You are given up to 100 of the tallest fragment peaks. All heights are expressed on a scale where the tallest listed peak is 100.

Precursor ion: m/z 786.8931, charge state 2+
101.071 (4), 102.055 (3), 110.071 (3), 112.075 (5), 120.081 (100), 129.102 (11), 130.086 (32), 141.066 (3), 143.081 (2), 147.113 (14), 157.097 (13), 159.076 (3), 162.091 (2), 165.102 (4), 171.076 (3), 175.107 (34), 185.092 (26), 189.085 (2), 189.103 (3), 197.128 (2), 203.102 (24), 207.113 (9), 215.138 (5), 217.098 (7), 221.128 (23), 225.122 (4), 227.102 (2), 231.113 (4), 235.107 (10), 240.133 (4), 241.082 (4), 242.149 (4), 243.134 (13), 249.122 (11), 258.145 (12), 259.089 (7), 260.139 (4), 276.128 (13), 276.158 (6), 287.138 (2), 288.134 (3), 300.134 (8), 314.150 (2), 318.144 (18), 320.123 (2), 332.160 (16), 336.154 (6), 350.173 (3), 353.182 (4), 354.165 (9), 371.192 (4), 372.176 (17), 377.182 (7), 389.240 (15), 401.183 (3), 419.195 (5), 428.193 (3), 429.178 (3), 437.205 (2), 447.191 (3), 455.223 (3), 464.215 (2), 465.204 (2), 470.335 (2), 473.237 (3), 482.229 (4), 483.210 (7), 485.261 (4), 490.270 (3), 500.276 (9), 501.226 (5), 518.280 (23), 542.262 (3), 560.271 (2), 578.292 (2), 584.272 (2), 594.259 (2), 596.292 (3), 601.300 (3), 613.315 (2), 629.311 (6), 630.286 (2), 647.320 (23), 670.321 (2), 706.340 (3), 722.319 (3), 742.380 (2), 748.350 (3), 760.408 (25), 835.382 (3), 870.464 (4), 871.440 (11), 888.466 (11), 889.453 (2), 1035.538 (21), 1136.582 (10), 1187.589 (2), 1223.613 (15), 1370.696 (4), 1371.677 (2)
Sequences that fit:
  TTFSTFQLEELEK	99%
Elemental formula: C71H109N15O25 | Calculated mass: 1571.7719 Da | Precursor mass error: -0.2 ppm | Bond coverage: 11 of 12 | Order not fixed by the main ion series: none
Matched peaks:
  101.071 Imm-Q
  102.055 Imm-E
  120.081 Imm-F
  129.102 y1-18
  130.086 y1-17
  147.113 y1
  171.076 int. ST-18
  175.107 a2
  185.092 b2-18
  189.085 int. ST
  203.102 b2
  207.113 int. FS-28
  215.138 int. LE-28
  217.098 int. FS-18
  221.128 int. TF-28
  225.122 int. LE-18
  231.113 int. TF-18
  235.107 int. FS
  242.149 int. QL
  243.134 int. LE
  249.122 int. TF
  258.145 y2-18
  276.158 y2
  318.144 int. TFS-18
  332.160 b3-18
  336.154 int. TFS
  350.173 b3
  353.182 int. QLE-18
  354.165 int. LEE-18
  371.192 int. QLE
  372.176 int. LEE
  377.182 int. TFQ
  389.240 y3
  419.195 b4-18
  437.205 b4
  464.215 int. STFQ
  485.261 int. LEEL
  490.270 int. TFQL
  500.276 y4-18
  518.280 y4
  629.311 y5-18
  647.320 y5
  760.408 y6
  870.464 y7-18
  871.440 y7-17
  888.466 y7
  1035.538 y8
  1136.582 y9
  1223.613 y10
  1370.696 y11

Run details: Sample details: run type: standard. Fragmentation was done with HCD. The peptides are synthetic standards.